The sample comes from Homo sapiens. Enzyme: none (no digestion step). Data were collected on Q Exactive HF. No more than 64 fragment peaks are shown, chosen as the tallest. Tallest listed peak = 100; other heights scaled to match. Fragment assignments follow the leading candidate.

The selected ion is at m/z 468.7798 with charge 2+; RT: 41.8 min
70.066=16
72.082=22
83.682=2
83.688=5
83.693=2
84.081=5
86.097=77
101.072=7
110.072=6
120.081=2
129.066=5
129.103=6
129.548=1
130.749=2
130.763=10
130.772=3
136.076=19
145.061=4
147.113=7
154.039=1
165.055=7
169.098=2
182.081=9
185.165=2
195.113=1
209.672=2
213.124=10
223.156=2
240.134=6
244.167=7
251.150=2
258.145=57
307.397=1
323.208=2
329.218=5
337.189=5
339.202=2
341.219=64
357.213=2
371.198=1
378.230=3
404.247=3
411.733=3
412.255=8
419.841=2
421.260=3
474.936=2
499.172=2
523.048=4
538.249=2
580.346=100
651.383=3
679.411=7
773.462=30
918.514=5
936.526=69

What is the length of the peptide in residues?
Residue count: 10.

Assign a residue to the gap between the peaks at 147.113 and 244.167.
It works out to 97.054, which fits proline (P) (residue mass 97.053).

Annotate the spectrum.
70.07 = immonium P, 72.08 = immonium V, 84.08 = immonium K-17, 86.10 = immonium L/I, 129.10 = y1-18, 145.06 = b2, 147.11 = y1, 169.10 = internal PA, 195.11 = internal PP, 240.13 = b3-18, 244.17 = y2, 258.15 = b3, 323.21 = y3-18, 329.22 = a4, 337.19 = internal PAAP, 339.20 = b4-18, 341.22 = y3, 357.21 = b4, 412.26 = y4, 580.35 = y6, 679.41 = y7

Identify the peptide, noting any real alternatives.
SGLVPAAPPK
Estimated confidence: high, 99%

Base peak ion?
That's y6 at m/z 580.346, in other words the last 6 residues (PAAPPK), charge 1+.

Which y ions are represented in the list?
y1, y2, y3, y4, y6 and y7.

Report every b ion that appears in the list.
b2, b3 and b4.

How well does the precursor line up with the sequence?
The calculated m/z comes out at 468.7793, for an error of +1.1 ppm.